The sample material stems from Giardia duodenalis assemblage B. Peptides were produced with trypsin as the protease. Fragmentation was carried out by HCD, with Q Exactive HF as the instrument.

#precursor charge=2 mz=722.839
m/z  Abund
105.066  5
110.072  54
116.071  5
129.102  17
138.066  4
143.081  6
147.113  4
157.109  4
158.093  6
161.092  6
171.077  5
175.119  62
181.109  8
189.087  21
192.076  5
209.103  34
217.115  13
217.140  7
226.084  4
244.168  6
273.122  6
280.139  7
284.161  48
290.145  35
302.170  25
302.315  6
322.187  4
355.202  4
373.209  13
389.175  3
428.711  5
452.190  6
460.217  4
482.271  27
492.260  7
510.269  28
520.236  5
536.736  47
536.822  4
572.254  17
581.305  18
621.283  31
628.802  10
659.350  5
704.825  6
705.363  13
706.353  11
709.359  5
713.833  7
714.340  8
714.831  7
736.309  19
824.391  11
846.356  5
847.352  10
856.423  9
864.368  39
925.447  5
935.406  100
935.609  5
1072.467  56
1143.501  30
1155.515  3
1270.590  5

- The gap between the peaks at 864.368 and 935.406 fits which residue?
  Measured gap 71.038 versus residue mass 71.037: a match to alanine (A).

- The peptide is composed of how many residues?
  13 amino acid residues.

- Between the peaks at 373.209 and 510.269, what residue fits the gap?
  The separation is 137.060, consistent with histidine (H) at residue mass 137.059.

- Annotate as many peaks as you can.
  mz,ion
110.07,imm(H)
157.11,y1-H2O
158.09,y1-NH3
161.09,a2
171.08,b2-H2O
175.12,y1
181.11,AH-CO internal
189.09,b2
209.10,AH internal
273.12,y2-NH3
280.14,AHA internal
284.16,b3-H2O
290.15,y2
302.17,b3
322.19,IAH internal
373.21,b4
452.19,HAQD internal
482.27,a5
492.26,b5-H2O
510.27,b5
520.24,y4
536.74,y9 2+
572.25,y10 2+
581.31,b6
621.28,y5
628.80,y11 2+
709.36,b7
713.83,parent-H2O 2+
714.34,parent-H2O 2+ iso1
736.31,y6
824.39,b8
846.36,y7-H2O
864.37,y7
935.41,y8
1072.47,y9
1143.50,y10

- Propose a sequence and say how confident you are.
  #1 STIAHAQDTTEDR (confidence 0.99)